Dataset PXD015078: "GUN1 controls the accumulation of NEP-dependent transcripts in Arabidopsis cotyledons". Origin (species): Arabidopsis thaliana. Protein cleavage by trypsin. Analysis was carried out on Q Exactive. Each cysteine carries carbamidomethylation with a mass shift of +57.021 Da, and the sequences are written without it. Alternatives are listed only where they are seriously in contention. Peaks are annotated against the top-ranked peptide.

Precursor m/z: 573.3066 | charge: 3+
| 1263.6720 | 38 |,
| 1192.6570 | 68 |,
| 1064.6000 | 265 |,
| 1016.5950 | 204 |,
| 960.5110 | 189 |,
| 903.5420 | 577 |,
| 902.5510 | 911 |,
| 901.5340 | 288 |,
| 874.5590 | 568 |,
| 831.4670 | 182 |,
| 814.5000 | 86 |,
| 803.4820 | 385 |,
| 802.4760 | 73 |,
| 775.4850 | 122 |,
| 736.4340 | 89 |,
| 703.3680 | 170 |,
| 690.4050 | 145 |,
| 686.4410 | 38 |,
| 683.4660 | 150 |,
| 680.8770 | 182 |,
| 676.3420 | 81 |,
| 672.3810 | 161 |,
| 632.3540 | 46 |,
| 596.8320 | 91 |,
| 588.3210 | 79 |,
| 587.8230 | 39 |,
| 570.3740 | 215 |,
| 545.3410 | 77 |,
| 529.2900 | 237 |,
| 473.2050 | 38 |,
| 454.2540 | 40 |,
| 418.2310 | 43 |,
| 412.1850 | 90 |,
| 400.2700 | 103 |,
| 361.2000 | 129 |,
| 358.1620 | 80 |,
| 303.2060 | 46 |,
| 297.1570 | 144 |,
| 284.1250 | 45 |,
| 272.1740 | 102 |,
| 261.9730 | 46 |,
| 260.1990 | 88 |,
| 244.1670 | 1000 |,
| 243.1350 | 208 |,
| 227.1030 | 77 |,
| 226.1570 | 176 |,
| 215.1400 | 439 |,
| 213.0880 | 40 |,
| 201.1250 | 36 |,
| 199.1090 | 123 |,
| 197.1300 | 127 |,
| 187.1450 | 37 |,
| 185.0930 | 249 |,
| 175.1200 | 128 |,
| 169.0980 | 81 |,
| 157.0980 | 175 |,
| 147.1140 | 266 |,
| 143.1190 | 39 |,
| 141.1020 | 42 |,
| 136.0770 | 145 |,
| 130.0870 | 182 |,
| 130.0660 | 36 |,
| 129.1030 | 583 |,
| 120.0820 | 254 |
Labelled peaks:
  215.14 a2
  901.53 y8
  1064.60 y9
  570.37 y5
  243.14 b2
  680.88 y12^2+
  683.47 y6
  136.08 immonium Y
  297.16 internal PAQ
  175.12 y1
  400.27 y3
  272.17 y2
  596.83 y10^2+
  412.19 internal DPAQ
  814.50 y7
  358.16 b3
  588.32 y10-NH3^2+
  1192.66 y10
  632.35 y11^2+
  284.13 internal DPA
  454.25 y12^3+
  587.82 y10-H2O^2+
Best match: LEDPAQYSMIGLKPR, 0.50 / LEDPAQYSMLGLKPR, 0.50
The sequence fits with Ile and with Leu.
Precursor neutral mass: 1716.898 Da